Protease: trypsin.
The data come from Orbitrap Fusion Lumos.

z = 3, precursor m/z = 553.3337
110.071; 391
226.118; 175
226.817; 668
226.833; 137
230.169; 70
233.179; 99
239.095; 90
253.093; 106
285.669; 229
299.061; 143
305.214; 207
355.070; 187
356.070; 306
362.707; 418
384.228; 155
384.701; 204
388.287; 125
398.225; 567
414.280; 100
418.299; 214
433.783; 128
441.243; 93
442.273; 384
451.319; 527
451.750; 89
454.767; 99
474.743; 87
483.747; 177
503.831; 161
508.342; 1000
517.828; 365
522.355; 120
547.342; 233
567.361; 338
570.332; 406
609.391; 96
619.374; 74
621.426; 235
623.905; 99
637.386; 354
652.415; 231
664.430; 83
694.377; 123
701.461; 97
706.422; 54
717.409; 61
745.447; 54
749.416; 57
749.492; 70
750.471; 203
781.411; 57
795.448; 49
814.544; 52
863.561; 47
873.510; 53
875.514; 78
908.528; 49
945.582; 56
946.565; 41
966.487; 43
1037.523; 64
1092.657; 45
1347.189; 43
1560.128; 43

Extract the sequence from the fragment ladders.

The precursor ion at m/z 553.3337 carries charge 3+, so its neutral mass is 1656.979 Da.

With water plus a proton (19.018) as the starting point, the y ladder from the C-terminus reads:
y1 451.319: +432.301 = K(+304.21)
y2 508.342: +57.023 = G
y3 637.386: +129.044 = E
y4 750.471: +113.085 = L/I
y5 863.561: +113.090 = L/I
Intact peptide (MH+) less the final y ion: 794.43 = a gap, not read here

Reading the b ions from the N-terminus, with a proton (1.007) as the start:
b1 442.273: +441.266 = H with the terminal +304.21
b2 570.332: +128.059 = Q
b? 795.448: +225.116 = a gap that fits P + Q (order open)
b? 908.528: +113.080 = L/I

Partial sequence: [+304.2071]-HQ<225.116>LLEGK[+304.2071]. L stands for leucine or isoleucine, which have the same mass.

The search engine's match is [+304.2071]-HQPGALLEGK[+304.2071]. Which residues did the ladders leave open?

The gap of 225.116 is PGA, calculated 225.111.
Whole peptide: calculated 1656.981 Da, measured 1656.979.

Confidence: confident
Ions assigned: 508.342 is y2 | 398.225 is b5(2+) | 451.319 is y1 | 362.707 is b4(2+) | 570.332 is b2 | 110.071 is Imm-H | 442.273 is b1 | 637.386 is y3 | 285.669 is b2(2+) | 305.214 is tag ion | 750.471 is y4 | 226.118 is int QP | 414.280 is a1 | 454.767 is b6(2+) | 619.374 is y3-H2O | 795.448 is b5 | 908.528 is b6 | 863.561 is y5